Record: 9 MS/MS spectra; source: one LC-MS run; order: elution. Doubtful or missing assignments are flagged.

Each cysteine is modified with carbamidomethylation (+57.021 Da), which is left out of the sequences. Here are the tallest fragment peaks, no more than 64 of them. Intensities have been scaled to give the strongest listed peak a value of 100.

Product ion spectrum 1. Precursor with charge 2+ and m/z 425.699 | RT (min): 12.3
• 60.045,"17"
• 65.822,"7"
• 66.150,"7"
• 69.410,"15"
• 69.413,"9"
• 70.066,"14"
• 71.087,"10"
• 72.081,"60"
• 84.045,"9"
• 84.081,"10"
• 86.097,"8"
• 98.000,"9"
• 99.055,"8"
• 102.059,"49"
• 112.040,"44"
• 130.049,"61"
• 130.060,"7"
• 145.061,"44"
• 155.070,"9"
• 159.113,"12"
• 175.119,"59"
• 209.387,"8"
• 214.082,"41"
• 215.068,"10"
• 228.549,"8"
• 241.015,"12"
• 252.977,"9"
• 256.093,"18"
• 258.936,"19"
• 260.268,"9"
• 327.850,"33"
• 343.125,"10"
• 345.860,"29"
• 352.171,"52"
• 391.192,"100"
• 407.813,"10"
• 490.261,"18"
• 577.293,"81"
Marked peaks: no ion series assigned
Top candidate: none found

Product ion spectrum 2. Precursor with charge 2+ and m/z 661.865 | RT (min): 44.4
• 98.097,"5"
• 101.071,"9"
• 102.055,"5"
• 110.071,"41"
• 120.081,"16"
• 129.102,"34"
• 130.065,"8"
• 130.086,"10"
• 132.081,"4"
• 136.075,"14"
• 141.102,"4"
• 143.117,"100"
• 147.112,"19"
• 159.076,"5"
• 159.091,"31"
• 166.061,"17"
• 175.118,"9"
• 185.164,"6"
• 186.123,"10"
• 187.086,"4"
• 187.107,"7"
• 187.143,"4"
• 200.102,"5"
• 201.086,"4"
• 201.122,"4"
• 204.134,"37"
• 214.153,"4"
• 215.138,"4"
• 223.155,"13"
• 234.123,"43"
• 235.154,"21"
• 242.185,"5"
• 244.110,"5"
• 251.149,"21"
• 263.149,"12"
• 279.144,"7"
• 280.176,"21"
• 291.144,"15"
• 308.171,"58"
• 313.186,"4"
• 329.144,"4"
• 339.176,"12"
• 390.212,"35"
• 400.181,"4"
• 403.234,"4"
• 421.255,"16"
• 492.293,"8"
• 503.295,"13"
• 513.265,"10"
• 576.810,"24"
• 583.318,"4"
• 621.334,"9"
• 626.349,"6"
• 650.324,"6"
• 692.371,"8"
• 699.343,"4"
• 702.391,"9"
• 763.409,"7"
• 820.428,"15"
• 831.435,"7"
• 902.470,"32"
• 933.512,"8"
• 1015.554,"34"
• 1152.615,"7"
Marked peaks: 147.11 y1 | 204.13 y2 | 503.30 y4 | 650.32 b6 | 820.43 b8 | 129.10 y1-H2O | 130.09 y1-NH3 | 186.12 y2-H2O | 187.11 y2-NH3 | 101.07 a1 | 102.06 immonium E | 110.07 immonium H | 159.09 immonium W
Top candidate: QVVHEGVAWIGK (65%); or QVVHEGVAIWGK (5%)
The peaks leave doubt about the order of one residue pair.

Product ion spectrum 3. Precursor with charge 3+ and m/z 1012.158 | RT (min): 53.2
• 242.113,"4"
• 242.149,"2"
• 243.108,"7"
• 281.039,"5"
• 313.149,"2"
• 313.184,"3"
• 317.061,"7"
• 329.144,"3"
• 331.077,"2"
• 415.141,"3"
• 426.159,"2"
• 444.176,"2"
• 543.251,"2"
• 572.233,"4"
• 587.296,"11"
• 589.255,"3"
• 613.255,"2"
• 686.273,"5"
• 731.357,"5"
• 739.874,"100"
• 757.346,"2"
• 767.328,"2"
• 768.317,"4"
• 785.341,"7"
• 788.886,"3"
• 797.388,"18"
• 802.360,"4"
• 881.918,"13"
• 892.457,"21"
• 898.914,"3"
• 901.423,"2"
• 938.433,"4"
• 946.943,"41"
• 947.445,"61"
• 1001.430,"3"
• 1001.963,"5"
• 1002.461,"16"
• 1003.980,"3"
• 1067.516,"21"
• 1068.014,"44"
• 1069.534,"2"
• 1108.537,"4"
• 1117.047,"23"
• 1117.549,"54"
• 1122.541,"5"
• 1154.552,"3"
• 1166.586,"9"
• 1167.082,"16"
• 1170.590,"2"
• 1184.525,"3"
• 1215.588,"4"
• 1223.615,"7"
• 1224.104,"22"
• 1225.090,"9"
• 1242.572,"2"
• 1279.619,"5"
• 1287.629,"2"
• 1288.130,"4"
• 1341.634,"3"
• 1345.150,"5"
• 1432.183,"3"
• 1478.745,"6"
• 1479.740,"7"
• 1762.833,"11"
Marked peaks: no ion series assigned
Top candidate: unidentified

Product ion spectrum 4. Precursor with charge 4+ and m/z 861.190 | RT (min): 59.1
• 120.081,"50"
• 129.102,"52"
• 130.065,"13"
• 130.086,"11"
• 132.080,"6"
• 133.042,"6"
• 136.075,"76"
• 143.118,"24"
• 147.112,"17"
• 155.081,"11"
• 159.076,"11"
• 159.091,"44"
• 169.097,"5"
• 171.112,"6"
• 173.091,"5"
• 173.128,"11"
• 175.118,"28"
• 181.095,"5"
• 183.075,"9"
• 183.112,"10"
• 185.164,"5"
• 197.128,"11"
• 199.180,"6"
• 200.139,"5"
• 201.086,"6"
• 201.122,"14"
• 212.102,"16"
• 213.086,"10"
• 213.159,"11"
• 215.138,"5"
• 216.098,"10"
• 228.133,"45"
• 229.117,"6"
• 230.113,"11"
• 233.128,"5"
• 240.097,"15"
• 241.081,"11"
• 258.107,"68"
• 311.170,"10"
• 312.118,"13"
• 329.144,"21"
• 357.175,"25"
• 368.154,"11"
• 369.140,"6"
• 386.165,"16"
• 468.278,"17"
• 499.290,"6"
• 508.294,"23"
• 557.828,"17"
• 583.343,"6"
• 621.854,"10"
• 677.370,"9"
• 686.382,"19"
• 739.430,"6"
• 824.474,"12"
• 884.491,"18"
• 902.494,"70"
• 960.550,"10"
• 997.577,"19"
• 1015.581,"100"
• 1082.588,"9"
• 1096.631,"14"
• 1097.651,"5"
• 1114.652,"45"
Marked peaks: no ion series assigned
Top candidate: unidentified

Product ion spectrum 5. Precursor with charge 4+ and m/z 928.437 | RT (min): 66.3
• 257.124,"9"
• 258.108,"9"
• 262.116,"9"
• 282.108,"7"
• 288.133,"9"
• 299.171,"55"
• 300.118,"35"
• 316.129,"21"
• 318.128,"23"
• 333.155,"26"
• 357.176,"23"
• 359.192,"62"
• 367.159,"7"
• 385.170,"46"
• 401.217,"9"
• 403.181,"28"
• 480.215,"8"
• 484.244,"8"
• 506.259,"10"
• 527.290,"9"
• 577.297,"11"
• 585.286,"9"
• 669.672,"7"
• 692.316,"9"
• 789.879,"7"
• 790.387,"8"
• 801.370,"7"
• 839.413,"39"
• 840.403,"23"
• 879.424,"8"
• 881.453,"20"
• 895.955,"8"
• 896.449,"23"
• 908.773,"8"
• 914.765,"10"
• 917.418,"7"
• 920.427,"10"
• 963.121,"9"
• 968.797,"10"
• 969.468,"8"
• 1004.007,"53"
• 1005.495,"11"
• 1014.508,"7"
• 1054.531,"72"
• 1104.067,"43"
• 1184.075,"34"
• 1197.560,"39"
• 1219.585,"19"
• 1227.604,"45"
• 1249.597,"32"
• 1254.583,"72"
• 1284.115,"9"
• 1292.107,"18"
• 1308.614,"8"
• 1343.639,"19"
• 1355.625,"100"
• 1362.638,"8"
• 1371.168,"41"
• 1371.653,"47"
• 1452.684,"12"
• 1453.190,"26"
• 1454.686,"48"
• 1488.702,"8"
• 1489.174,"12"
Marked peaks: no ion series assigned
Top candidate: no confident match

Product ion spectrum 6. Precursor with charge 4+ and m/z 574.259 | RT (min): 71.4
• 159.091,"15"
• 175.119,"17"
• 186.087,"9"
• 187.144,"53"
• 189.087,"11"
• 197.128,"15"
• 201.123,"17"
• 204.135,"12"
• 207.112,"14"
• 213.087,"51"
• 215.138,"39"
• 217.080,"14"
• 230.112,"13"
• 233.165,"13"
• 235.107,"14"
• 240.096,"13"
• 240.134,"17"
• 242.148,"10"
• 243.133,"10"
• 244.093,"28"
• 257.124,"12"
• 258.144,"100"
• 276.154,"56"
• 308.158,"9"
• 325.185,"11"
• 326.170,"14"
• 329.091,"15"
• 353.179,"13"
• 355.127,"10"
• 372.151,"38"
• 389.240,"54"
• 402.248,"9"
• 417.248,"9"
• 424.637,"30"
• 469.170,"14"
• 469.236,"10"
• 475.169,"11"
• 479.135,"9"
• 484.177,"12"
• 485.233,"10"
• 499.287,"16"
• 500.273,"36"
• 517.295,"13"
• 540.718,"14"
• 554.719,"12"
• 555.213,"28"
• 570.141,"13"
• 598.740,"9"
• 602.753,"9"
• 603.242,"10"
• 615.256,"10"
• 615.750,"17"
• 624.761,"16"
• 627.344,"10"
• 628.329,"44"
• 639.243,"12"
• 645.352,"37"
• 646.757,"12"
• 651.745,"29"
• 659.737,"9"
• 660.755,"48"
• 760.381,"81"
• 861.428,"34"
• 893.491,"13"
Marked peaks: no ion series assigned
Top candidate: not identified

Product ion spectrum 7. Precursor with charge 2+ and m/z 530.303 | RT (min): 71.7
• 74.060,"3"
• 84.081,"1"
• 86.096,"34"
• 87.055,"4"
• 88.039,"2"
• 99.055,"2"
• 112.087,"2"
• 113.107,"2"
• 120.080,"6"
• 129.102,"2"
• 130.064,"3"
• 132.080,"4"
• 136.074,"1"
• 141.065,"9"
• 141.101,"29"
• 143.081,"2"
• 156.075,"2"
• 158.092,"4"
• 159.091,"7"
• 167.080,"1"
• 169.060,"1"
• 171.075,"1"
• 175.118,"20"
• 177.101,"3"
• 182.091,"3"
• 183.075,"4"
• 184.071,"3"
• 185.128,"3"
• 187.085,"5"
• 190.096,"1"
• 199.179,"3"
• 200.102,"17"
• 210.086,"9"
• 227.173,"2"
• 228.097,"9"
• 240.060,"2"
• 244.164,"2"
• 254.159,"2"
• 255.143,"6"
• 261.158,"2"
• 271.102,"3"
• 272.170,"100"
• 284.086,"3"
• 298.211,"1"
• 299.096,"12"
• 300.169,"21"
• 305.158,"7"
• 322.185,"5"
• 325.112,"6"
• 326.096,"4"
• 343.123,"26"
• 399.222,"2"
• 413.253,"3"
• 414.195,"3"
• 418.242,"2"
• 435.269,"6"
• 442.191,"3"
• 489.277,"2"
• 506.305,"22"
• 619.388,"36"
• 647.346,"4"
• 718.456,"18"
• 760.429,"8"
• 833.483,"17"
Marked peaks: no ion series assigned
Top candidate: no reliable match

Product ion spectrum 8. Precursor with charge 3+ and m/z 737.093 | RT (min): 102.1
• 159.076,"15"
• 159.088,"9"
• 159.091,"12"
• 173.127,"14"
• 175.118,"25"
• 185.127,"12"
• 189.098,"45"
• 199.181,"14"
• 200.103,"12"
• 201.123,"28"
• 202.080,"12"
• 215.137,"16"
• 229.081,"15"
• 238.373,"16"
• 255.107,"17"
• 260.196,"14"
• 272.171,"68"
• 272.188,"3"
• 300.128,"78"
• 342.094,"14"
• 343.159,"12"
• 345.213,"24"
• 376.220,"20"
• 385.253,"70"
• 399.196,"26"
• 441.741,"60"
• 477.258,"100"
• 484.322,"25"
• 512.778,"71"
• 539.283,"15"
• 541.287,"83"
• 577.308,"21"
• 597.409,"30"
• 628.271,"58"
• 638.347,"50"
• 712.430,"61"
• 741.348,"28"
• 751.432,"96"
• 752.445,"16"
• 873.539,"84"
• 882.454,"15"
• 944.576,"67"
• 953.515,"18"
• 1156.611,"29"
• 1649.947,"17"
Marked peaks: no ion series assigned
Top candidate: no peptide assigned

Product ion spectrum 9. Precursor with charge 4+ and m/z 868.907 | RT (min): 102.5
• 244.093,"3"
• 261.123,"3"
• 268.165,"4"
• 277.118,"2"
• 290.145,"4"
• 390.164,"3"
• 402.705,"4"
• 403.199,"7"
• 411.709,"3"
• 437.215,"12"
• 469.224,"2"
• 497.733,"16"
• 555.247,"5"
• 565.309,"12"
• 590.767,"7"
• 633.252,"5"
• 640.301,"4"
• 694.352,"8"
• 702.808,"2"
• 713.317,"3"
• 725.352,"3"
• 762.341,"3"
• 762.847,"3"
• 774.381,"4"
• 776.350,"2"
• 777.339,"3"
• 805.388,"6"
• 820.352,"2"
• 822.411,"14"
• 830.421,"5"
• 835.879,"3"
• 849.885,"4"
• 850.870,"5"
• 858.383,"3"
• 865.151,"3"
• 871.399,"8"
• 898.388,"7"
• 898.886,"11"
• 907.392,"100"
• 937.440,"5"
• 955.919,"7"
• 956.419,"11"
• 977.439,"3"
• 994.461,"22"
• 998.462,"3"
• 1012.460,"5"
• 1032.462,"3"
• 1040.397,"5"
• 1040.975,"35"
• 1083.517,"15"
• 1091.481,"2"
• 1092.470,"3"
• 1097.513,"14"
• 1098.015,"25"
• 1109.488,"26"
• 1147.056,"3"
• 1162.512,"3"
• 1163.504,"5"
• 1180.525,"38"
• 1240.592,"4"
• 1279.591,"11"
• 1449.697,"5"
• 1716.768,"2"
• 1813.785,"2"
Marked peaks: no ion series assigned
Top candidate: unidentified

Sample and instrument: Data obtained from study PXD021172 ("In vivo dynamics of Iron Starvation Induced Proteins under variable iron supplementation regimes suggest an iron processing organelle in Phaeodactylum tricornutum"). The sample under study is from Phaeodactylum tricornutum. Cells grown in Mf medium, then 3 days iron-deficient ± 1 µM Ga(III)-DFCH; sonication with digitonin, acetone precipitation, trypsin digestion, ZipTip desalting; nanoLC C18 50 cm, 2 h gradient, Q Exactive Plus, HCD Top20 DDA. Experimental condition: material: cells. Protease used: trypsin. The instrument in this experiment was Q Exactive Plus.